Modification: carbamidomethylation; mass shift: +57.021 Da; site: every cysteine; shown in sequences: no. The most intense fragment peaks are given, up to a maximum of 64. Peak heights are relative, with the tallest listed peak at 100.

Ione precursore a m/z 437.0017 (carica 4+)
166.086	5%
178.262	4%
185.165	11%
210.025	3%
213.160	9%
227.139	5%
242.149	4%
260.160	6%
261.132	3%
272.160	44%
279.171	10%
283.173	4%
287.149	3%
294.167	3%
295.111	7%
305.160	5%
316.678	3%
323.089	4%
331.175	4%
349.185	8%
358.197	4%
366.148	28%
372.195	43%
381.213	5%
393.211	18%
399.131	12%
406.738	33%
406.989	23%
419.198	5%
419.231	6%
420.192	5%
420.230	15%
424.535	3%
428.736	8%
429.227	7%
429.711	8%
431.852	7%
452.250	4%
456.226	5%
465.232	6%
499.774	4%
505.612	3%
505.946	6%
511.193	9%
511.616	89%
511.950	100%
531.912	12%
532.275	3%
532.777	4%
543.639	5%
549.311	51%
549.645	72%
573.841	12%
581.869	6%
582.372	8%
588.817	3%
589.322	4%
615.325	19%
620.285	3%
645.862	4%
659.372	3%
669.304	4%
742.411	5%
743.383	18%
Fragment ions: no assignments
Possible sequences: no peptide assigned

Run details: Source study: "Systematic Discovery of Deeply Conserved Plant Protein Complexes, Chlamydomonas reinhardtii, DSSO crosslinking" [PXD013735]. Sampled organism(s): Chlamydomonas reinhardtii. Recorded for this sample: run type: fraction series; strain: UTEX 90; material: whole-cell native extract; treatment: DSSO crosslinking (0.5 mM, 1 hour); extract: size exclusion chromatography fraction of native extract; fraction: SEC fraction 16. The proteins were cleaved with chymotrypsin. Mass spectrometer: Orbitrap Fusion Lumos. Fragmentation method: CID.